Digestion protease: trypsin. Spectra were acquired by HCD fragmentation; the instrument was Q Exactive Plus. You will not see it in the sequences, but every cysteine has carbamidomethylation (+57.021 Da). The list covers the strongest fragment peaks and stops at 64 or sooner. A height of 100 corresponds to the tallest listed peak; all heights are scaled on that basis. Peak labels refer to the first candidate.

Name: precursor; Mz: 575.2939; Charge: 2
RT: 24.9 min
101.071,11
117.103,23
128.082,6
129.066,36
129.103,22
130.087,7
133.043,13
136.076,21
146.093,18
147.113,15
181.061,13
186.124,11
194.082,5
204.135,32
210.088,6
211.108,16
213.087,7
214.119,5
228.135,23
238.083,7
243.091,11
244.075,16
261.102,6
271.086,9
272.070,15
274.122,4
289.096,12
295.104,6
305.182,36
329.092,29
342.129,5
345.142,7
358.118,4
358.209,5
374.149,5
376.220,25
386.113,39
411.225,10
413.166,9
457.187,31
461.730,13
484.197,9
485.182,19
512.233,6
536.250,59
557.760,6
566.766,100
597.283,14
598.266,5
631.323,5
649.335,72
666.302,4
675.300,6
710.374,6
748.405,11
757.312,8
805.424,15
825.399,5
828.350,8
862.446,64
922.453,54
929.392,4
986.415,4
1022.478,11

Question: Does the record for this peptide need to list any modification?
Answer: No modification to report.

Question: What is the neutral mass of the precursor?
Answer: It is 1148.573 Da, since (m/z − 1.00728) × 2 gives that value.

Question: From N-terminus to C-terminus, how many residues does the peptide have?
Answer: It contains 10 residues.

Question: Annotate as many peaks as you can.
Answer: y1 147.113, y3 411.225, y6 710.374, y7 825.399, y8 922.453, y8^2 461.730, b2 228.135, y1-H2O 129.103, y1-NH3 130.087, b2-NH3 211.108, imm Q 101.071, imm Y 136.076

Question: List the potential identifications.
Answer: VQPDEAVYTK [99%]

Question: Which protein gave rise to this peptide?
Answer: Glucose-6-phosphate 1-dehydrogenase (G6PD, A0A0B8RVW4), residues 394 to 403.

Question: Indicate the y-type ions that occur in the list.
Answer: y1, y3, y6, y7 and y8.

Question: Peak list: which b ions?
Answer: b2.